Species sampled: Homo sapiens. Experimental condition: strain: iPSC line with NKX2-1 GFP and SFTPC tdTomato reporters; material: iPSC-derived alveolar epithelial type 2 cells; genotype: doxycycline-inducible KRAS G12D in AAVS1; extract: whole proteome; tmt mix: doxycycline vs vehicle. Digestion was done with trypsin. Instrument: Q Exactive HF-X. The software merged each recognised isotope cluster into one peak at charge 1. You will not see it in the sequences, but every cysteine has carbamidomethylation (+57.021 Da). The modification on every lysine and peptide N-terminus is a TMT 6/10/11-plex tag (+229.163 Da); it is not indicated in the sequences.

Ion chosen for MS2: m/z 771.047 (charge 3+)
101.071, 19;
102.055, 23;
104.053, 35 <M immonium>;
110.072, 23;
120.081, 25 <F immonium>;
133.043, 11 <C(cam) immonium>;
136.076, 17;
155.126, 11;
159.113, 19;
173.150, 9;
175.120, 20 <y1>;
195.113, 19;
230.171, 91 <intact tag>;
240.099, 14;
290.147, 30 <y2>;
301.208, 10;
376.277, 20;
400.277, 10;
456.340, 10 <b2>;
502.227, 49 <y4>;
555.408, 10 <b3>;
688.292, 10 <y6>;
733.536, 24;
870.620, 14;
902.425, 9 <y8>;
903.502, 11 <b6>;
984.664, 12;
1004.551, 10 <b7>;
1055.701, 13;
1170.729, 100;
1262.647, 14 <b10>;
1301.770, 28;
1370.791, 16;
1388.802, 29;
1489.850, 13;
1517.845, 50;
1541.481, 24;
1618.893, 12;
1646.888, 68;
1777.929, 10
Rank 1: LIVCGMTSNGFTIADPDDR (99%)
Calculated monoisotopic mass: 2310.1187 Da | Intensity explained: 36% | Backbone bonds with an ion: 10 of 18 | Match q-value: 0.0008 | Protein's organism: Homo sapiens | Precursor neutral mass: 2310.119 Da